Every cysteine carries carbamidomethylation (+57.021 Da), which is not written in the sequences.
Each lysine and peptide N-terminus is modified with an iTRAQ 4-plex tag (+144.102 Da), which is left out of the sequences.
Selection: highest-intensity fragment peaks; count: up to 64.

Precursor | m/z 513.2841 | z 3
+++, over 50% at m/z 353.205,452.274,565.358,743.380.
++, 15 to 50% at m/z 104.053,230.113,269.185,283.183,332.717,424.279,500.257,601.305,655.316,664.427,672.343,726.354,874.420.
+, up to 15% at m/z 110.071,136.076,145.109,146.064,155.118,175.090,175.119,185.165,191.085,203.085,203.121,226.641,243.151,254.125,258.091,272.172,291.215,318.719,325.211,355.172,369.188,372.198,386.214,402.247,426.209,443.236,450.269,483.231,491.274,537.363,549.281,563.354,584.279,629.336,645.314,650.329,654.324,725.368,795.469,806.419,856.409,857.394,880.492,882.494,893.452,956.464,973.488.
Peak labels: 230.113 is y2, 386.214 is y3, 500.257 is y4, 601.305 is y5, 672.343 is y6, 743.380 is y7, 372.198 is y7++, 874.420 is y8, 973.488 is y9, 353.205 is b2, 452.274 is b3, 226.641 is b3++, 565.358 is b4, 283.183 is b4++, 664.427 is b5, 332.717 is b5++, 795.469 is b6, 369.188 is y3-NH3, 483.231 is y4-NH3, 584.279 is y5-NH3, 655.316 is y6-NH3, 725.368 is y7-H2O, 726.354 is y7-NH3, 856.409 is y8-H2O, 857.394 is y8-NH3, 956.464 is y9-NH3, 325.211 is a2, 424.279 is a3, 537.363 is a4, 175.090 is internal MA-CO, 203.085 is internal MA, 443.236 is internal ATNR, 104.053 is immonium M, 110.071 is immonium H, 145.109 is intact tag
Top candidate: AHVIVMAATNRPN [secure, 99%]
Mods: only the fixed ones
Molecular formula: C63[13C]3H112N21[15N]O18S
Mass error: -0.8 ppm
Share of listed intensity explained: 77%
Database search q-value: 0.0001
Taxon: Mus musculus
Peptide ends: one end was not made by the enzyme
Residues the ladder does not order: A1-H2, P12-N13

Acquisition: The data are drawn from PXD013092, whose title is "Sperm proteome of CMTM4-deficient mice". Organism of origin: Mus musculus. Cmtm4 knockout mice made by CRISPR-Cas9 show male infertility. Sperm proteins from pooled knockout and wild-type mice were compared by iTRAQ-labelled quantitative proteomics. Experimental condition: material: sperm; itraq mix: Cmtm4 knockout and wild type. The enzyme used for digestion was trypsin. The experiment used Q Exactive as its mass spectrometer.